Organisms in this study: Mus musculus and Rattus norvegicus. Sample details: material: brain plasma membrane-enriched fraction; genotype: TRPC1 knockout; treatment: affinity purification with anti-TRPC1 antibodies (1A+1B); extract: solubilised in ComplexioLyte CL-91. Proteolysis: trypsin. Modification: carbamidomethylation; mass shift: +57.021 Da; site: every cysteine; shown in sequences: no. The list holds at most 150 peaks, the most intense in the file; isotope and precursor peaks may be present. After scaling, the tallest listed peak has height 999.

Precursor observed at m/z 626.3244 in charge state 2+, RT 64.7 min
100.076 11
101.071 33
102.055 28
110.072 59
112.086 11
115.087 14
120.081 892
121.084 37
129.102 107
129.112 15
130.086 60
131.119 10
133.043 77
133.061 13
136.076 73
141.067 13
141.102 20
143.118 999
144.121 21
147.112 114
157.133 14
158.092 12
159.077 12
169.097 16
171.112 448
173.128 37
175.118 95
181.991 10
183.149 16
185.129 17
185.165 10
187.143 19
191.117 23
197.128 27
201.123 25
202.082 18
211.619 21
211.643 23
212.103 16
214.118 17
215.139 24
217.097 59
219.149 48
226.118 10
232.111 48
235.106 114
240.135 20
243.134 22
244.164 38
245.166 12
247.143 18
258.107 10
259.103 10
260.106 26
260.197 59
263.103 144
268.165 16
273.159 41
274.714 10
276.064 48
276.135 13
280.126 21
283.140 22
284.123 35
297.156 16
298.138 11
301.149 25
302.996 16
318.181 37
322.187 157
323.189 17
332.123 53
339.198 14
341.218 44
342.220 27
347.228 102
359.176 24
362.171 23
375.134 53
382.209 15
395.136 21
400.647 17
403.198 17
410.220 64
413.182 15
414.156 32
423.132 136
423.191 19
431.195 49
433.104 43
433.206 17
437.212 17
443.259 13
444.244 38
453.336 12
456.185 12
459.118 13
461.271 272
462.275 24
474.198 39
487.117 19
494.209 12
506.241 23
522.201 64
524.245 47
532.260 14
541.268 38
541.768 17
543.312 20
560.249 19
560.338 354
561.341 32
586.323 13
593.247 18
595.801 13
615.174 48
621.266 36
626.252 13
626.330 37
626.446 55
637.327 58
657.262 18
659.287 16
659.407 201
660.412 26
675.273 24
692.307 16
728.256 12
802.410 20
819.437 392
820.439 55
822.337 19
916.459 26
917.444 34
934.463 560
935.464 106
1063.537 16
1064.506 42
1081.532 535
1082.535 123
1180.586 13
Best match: AVFDCVVNSLK
Match confidence: almost certain
Molecular formula: C55H90N14O17S
Theoretical neutral mass: 1250.6329 Da
Precursor mass error: +1.1 ppm
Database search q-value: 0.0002
Precursor neutral mass: 1250.634 Da
Stretches of unproven order: A1-V2
Ions assigned:
120.081	immonium F
121.084	immonium F M+1
129.102	y1-H2O
130.086	y1-NH3
133.043	immonium C(cam)
143.118	a2
144.121	a2 M+1
147.112	y1
171.112	b2
173.128	int(SL-CO)
201.123	int(SL)
202.082	int(NS)
214.118	int(VN)
219.149	int(VF-CO)
232.111	int(CV-CO)
235.106	int(FD-CO)
247.143	int(VF)
260.106	int(CV)
260.197	y2
263.103	int(FD)
276.064	int(DC)
283.140	int(VNS-H2O)
301.149	int(VNS)
318.181	b3
347.228	y3
359.176	int(CVV)
362.171	int(VFD)
375.134	int(DCV)
410.220	y7 2+
423.132	int(FDC)
433.206	b4
443.259	y4-H2O
444.244	y4-NH3
461.271	y4
462.275	y4 M+1
474.198	int(DCVV)
522.201	int(VFDC)
532.260	y9-H2O 2+
541.268	y9 2+
541.768	y9 2+ M+1
543.312	y5-NH3
560.338	y5
561.341	y5 M+1
626.330	p 2+
659.407	y6
660.412	y6 M+1
692.307	b6
802.410	y7-NH3
819.437	y7
820.439	y7 M+1
916.459	y8-H2O
917.444	y8-NH3
934.463	y8
935.464	y8 M+1
1064.506	y9-NH3
1081.532	y9
1082.535	y9 M+1